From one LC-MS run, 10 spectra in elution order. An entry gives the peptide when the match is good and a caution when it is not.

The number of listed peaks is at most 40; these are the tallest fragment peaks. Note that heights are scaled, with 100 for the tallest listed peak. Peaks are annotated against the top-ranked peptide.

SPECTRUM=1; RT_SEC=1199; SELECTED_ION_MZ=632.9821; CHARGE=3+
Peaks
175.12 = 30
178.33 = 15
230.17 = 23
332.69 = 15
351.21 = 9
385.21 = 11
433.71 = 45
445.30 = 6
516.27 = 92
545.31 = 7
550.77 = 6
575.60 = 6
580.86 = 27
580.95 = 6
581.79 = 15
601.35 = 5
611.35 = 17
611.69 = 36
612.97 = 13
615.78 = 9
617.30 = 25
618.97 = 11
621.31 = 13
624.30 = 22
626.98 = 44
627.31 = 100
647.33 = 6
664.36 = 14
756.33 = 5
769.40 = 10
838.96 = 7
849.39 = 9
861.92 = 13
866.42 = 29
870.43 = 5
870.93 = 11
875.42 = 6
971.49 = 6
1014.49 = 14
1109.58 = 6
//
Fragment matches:
y1	175.12
y4	545.31
y5(2+)	351.21
y9(2+)	516.27
y11(2+)	617.30
y13(2+)	756.33
b3	664.36
b3(2+)	332.69
b5	866.42
b5(2+)	433.71
b13(2+)	861.92
y9-17	1014.49
b3-17	647.33
b5-17	849.39
prec-18(3+)	626.98
prec-17(3+)	627.31
whole tag	230.17
Suggested sequence: (+229.16)-RYDSN(+0.98)SGGEREIQR (favoured)

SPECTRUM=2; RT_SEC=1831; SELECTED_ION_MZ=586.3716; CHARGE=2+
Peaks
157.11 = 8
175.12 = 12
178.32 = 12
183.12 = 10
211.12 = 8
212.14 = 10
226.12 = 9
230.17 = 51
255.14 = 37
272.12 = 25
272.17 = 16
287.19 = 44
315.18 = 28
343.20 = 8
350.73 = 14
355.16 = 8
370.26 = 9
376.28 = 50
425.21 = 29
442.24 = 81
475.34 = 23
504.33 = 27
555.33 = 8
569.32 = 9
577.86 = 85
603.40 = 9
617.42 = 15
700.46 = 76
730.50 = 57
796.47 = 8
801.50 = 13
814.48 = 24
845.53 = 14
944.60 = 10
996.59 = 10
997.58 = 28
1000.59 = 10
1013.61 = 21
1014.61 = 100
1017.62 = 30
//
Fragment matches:
y1	376.28
y2	504.33
y3	617.42
y4	730.50
y5	845.53
y6	944.60
b4	442.24
b5	555.33
b7	796.47
b2-17	211.12
b4-17	425.21
prec-17(2+)	577.86
whole tag	230.17
Suggested sequence: RAVDLIQK(+229.16) (secure)
Modifications: a TMT 6/10/11-plex tag on K8 | Theoretical neutral mass: 1170.7287 Da | Precursor mass error: -0.1 ppm | Matched intensity: 42% | Cleavages seen: 6 of 7 | From protein: Flap endonuclease 1 (FEN1, P39748)

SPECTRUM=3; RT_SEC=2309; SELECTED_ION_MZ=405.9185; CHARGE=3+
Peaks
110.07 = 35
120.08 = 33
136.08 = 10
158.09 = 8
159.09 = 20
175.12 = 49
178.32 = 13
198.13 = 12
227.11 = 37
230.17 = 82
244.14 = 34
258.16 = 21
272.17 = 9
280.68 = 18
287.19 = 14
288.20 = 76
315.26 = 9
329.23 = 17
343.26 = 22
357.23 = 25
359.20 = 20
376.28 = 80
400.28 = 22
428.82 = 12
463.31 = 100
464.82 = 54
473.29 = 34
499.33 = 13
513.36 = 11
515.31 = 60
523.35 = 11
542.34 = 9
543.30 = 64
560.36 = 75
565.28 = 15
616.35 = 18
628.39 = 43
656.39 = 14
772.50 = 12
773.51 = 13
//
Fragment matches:
y1	376.28
y2	463.31
y3	560.36
y3(2+)	280.68
b2	244.14
b3	357.23
b4	543.30
b5	656.39
y3-17(2+)	272.17
b2-17	227.11
a3	329.23
a4	515.31
a5	628.39
Imm-W	159.09
whole tag	230.17
Suggested sequence: SRLWLPSK(+229.16) (secure)
Modifications: a TMT 6/10/11-plex tag on K8 | Theoretical neutral mass: 1214.7338 Da | Precursor mass error: -0.1 ppm | Matched intensity: 55% | Cleavages seen: 6 of 7 | From protein: Ensconsin (MAP7, Q14244)

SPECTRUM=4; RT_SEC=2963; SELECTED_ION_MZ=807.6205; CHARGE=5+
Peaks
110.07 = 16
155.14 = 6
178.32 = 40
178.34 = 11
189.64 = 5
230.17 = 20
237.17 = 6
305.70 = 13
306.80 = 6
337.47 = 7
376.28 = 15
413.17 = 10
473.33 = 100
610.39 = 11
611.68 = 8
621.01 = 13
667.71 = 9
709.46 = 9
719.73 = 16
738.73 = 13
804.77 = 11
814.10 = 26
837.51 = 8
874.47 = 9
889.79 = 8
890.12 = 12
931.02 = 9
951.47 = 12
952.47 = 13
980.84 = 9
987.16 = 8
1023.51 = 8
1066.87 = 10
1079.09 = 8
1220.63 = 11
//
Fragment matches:
y1	376.28
y2	473.33
y2(2+)	237.17
y3	610.39
y3(2+)	305.70
y4	709.46
y5	837.51
b14(2+)	1079.09
b14(3+)	719.73
b15(3+)	738.73
b17(2+)	1220.63
b17(3+)	814.10
b21(3+)	951.47
internal EGPE	413.17
Imm-H	110.07
whole tag	230.17
Suggested sequence: (+229.16)-VC(+57.02)LRNEEQMK(+229.16)LPAEGPEPEADSQEQVHPK(+229.16) with an M+1 precursor (probable)
Modifications: a TMT 6/10/11-plex tag on the N-terminus, carbamidomethylation on C2, a TMT 6/10/11-plex tag on K10 and a TMT 6/10/11-plex tag on K29 | Theoretical neutral mass: 4032.0653 Da | Matched intensity: 59% | Cleavages seen: 9 of 28 | From protein: P antigen family member 1 (PAGE1, O75459)

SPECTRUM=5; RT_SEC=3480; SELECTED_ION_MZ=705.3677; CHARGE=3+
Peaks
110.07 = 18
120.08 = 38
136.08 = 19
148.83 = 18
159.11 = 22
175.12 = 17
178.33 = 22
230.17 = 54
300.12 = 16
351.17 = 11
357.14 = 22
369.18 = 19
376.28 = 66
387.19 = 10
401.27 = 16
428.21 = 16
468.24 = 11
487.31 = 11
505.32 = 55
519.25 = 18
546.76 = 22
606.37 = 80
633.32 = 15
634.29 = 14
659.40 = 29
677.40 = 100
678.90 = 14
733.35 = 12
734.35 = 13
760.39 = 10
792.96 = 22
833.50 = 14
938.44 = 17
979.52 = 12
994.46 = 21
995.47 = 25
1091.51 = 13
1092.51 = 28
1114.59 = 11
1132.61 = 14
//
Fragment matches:
y1	175.12
y4	519.25
y5	634.29
y6	733.35
y9	994.46
y10	1091.51
Imm-F	120.08
whole tag	230.17
y6 M+1	734.35
y9 M+1	995.47
y10 M+1	1092.51
Suggested sequence: (+229.16)-FDGRLGFPGGFVDTQDR with an M+1 precursor (favoured)

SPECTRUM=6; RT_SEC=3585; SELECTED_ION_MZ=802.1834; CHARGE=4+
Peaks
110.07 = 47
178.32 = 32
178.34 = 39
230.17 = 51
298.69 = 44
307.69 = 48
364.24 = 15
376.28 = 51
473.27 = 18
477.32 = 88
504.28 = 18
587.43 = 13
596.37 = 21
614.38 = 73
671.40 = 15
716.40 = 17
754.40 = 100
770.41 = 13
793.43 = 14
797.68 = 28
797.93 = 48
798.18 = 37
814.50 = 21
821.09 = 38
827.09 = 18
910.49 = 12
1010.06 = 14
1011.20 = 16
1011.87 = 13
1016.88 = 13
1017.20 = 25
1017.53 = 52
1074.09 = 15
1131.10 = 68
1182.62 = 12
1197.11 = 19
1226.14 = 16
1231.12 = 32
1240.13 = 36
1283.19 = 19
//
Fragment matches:
y1	376.28
y2	477.32
y3	614.38
y3(2+)	307.69
y4(2+)	364.24
y5	814.50
y6(2+)	473.27
b1	587.43
b16(2+)	1131.10
b16(3+)	754.40
b18(2+)	1240.13
b18(3+)	827.09
y3-18	596.37
y3-18(2+)	298.69
b18-18(2+)	1231.12
prec-18(4+)	797.68
prec-17(4+)	797.93
Imm-H	110.07
whole tag	230.17
prec-17(4+) M+1	798.18
Suggested sequence: (+229.16)-K(+229.16)LLEGEESRLESGMQN(+0.98)MSIHTK(+229.16) (outside chance) / (+229.16)-K(+229.16)LLEGEESRLESGMQ(+0.98)NMSIHTK(+229.16) (outside chance)
The doubt is over which residue is modified.

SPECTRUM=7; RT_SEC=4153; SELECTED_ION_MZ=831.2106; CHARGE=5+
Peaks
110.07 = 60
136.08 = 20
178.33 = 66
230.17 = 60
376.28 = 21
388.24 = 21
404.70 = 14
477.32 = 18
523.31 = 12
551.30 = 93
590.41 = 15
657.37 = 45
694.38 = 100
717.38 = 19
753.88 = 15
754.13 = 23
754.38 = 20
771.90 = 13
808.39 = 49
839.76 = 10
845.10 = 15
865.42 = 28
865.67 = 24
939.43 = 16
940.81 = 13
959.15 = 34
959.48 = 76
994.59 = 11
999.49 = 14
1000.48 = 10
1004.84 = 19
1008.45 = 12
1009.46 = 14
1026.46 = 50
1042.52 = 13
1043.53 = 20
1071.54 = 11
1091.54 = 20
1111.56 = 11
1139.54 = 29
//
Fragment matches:
y1	376.28
y4	694.38
y7(2+)	657.37
y9(2+)	771.90
y17(3+)	845.10
y21(3+)	959.15
y22(3+)	1004.84
y23(3+)	1042.52
y24(3+)	1071.54
b2	388.24
b3	551.30
b5	808.39
b6	939.43
b7	1026.46
b8	1139.54
b7-18	1008.45
a3	523.31
a8	1111.56
Imm-H	110.07
Imm-Y	136.08
whole tag	230.17
y21(3+) M+1	959.48
b7-18 M+1	1009.46
Suggested sequence: (+229.16)-ASYPC(+57.02)MSLHGGIDQYDRDSIINDFK(+229.16)N(+0.98)GTC(+57.02)K(+229.16) with an M+1 precursor (probable)
Modifications: a TMT 6/10/11-plex tag on the N-terminus, carbamidomethylation on C5, a TMT 6/10/11-plex tag on K25, deamidation on N26, carbamidomethylation on C29 and a TMT 6/10/11-plex tag on K30 | Theoretical neutral mass: 4150.0167 Da | Matched intensity: 70% | Cleavages seen: 12 of 29 | From protein: Probable ATP-dependent RNA helicase DDX46 (DDX46, Q7L014)

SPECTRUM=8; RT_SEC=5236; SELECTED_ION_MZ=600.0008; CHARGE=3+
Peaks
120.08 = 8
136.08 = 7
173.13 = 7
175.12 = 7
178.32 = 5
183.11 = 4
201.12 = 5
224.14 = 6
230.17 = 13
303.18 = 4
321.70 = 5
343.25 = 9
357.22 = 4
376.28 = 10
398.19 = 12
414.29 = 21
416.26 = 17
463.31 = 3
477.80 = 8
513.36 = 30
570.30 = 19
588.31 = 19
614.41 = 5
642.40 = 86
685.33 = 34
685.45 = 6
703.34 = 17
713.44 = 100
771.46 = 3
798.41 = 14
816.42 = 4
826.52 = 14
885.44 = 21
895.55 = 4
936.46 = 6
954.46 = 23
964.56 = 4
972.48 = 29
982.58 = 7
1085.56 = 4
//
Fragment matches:
y1	175.12
y3	303.18
y4	416.26
y6	588.31
y7	703.34
y8	816.42
y9	885.44
y10	972.48
y11	1085.56
b1	343.25
b2	414.29
b3	513.36
b4	642.40
b5	713.44
b6	826.52
b8	982.58
y6-18	570.30
y7-18	685.33
y8-18	798.41
y10-18	954.46
b7-18	895.55
b8-18	964.56
a4	614.41
a5	685.45
internal LS-28	173.13
internal S(-18.01)L	183.11
internal LS	201.12
whole tag	230.17
Suggested sequence: (+229.16)-LAVEALSS(-18.01)LDGDLAGR (favoured) / (+229.16)-LAVEALSSLD(-18.01)GDLAGR (outside chance)
The doubt is over which residue is modified.

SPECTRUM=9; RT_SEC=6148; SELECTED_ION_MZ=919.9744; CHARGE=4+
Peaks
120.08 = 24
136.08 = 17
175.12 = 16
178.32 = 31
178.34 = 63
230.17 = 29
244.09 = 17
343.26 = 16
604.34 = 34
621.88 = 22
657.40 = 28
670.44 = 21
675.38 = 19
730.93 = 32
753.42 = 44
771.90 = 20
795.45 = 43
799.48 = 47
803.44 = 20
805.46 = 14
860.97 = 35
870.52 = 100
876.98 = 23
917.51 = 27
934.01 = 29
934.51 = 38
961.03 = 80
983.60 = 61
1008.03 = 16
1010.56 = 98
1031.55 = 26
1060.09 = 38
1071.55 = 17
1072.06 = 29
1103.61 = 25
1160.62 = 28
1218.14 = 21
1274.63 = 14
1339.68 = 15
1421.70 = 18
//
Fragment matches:
y1	175.12
y6	604.34
y7	675.38
y8	803.44
y10	1031.55
y12	1274.63
y13	1421.70
b1	343.26
b7(2+)	621.88
b8(2+)	657.40
b9(2+)	730.93
b10(2+)	795.45
b11(2+)	876.98
b12(2+)	934.01
b14(2+)	1071.55
Imm-F	120.08
Imm-Y	136.08
whole tag	230.17
b12(2+) M+1	934.51
b14(2+) M+1	1072.06
Suggested sequence: (+229.16)-IVEEANK(+229.16)AFEYNM(+15.99)QIFNELDQAGSTLAR with an M+1 precursor (secure)
Modifications: a TMT 6/10/11-plex tag on the N-terminus, a TMT 6/10/11-plex tag on K7 and oxidation on M13 | Theoretical neutral mass: 3674.8656 Da | Matched intensity: 38% | Cleavages seen: 15 of 27 | From protein: Heme oxygenase 2 (HMOX2, P30519)

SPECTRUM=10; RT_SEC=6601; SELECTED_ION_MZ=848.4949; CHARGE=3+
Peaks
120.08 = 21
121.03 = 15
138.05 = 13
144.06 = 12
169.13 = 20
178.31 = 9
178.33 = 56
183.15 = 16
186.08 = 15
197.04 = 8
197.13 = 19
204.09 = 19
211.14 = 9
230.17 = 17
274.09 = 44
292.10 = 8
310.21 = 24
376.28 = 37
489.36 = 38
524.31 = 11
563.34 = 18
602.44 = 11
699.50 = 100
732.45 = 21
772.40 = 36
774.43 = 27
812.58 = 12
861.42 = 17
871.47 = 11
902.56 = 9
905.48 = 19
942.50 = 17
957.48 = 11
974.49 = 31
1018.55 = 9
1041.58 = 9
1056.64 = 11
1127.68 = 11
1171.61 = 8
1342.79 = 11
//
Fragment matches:
y1	376.28
y2	489.36
y3	602.44
y4	699.50
y5	812.58
b8	861.42
b9	974.49
internal IPV	310.21
internal PVLVD	524.31
Imm-F	120.08
whole tag	230.17
Suggested sequence: NPSGLTQYIPVLVDSFLPLLK(+229.16) (probable)
Modifications: a TMT 6/10/11-plex tag on K21 | Theoretical neutral mass: 2542.4614 Da | Precursor mass error: +0.6 ppm | Matched intensity: 39% | Cleavages seen: 7 of 20 | From protein: Stalled ribosome sensor GCN1 (GCN1, Q92616)

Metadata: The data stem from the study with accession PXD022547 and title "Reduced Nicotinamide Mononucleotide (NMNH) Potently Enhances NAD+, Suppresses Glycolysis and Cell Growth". Organism(s): Homo sapiens. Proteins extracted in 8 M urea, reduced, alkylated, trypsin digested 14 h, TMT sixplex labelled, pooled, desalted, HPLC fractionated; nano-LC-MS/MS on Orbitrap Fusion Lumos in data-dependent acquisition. Recorded for this sample: material: cultured cells. Digestion enzyme: trypsin. MS/MS on Orbitrap Fusion Lumos, fragmentation by HCD.